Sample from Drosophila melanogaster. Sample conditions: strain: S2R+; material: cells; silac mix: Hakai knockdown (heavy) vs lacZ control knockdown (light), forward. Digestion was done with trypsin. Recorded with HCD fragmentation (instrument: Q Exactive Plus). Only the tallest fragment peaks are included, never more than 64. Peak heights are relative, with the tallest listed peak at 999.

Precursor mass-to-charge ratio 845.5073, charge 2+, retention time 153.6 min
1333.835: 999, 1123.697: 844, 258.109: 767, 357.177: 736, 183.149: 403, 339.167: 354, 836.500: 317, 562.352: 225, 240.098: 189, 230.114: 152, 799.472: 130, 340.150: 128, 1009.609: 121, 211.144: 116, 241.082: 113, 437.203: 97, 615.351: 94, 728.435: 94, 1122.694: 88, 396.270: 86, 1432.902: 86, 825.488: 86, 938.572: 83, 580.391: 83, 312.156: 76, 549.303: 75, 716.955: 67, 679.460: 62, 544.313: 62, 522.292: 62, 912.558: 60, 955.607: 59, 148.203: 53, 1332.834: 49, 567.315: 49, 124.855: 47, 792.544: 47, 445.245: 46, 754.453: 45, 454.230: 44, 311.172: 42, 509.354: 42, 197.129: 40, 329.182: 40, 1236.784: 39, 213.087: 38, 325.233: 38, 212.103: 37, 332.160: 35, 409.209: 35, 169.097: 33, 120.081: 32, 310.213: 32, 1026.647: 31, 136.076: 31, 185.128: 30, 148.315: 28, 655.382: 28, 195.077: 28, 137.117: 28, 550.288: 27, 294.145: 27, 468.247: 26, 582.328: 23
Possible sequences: {"QEVPIPAYLVAIAIGK(+8.01)": "99%"}
Calculated monoisotopic mass: 1688.9956 Da; Precursor error: +2.6 ppm; Explained intensity: 86%; Neutral mass: 1689.000 Da
Labelled peaks:
325.233: y3 +IGK(+8.01)
396.270: y4 +A
509.354: y5 +I
580.391: y6 +A
679.460: y7 +V
792.544: y8 +L
955.607: y9 +Y
1026.647: y10 +A
1123.697: y11 +P
562.352: y11^2+
1236.784: y12 +I
1333.835: y13 +P
1432.902: y14 +V
716.955: y14^2+
258.109: b2 +QE
357.177: b3 +V
454.230: b4 +P
567.315: b5 +I
137.117: y1-H2O
938.572: y9-NH3
1009.609: y10-NH3
240.098: b2-H2O
241.082: b2-NH3
339.167: b3-H2O
340.150: b3-NH3
437.203: b4-NH3
549.303: b5-H2O
550.288: b5-NH3
230.114: a2
329.182: a3
836.500: prec-H2O^2+
169.097: internal PA
183.149: internal PI-CO
185.128: internal AI
197.129: internal VP
211.144: internal PI
310.213: internal VPI
332.160: internal PAY
445.245: internal IPAY
544.313: internal PAYLV
615.351: internal PAYLVA
655.382: internal PIPAYL
136.076: immonium Y